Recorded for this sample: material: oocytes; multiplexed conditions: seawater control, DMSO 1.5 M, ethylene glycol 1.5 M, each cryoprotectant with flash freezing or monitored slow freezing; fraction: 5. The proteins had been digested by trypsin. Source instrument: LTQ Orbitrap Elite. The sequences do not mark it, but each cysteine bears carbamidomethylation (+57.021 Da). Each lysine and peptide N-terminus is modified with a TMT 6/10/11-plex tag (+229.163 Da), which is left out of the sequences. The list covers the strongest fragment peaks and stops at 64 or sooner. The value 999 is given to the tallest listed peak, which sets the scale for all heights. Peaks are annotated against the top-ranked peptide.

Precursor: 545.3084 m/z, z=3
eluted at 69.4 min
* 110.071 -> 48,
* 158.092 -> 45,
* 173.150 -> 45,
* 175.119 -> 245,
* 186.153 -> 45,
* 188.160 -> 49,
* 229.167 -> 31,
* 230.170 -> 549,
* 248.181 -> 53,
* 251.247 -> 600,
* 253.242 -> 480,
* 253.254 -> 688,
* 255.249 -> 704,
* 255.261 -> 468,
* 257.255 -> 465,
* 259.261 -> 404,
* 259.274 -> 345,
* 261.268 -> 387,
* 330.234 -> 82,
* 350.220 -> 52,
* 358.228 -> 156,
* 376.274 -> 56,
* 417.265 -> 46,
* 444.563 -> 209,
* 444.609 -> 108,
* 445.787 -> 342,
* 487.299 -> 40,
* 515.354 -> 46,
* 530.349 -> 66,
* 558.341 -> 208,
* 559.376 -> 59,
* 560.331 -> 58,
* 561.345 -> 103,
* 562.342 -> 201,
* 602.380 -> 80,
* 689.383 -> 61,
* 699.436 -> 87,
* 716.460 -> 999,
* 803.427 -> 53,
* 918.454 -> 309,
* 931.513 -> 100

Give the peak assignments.
y1-NH3 158.092
y1 175.119
whole tag 230.170
a1 330.234
y4-NH3^2 350.220
b1 358.228
a2 417.265
y2-NH3 515.354
a3 530.349
b3 558.341
y3-NH3 602.380
b4 689.383
y4-NH3 699.436
y4 716.460
b5 803.427
b6 918.454

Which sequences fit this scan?
QSLMNDPSKR - 0.99